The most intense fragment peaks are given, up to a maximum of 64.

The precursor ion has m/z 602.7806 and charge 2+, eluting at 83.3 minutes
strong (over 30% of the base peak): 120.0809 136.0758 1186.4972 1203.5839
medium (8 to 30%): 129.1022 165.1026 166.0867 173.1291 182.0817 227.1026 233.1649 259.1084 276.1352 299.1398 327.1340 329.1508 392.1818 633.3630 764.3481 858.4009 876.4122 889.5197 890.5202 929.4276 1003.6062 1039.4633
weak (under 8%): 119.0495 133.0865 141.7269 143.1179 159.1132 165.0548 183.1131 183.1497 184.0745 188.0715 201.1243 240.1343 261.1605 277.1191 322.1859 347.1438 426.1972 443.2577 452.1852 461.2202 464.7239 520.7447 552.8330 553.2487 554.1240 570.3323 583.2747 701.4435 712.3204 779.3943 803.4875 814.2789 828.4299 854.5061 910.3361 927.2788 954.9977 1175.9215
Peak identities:
120.08  imm. F
136.08  imm. Y
929.43  y7
166.09  y1
876.41  b7
276.14  b2
858.40  b7-H2O
259.11  b2-NH3
329.15  y2
570.33  y4
Hits:
- FQDDEKLYF: secure, 98%
Modifications: none
Molecular formula: C57H77N11O18
Calculated monoisotopic mass: 1203.5448 Da
Error: +1.5 ppm
Matched intensity: 34%
Bonds covered: 4 of 8
Precursor neutral mass: 1203.547 Da
Stretches of unproven order: F1-Q2, D3-E5, K6-L7

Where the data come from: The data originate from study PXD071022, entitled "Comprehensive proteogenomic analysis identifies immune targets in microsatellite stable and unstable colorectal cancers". Sampled organism(s): Homo sapiens. Sample details: material: primary tumor tissue (colon); clinical group: gastrointestinal stromal tumor; extract: HLA class I peptides (W6/32 immunoprecipitation). Enzyme: none (no digestion step). For these measurements the instrument was Orbitrap Ascend.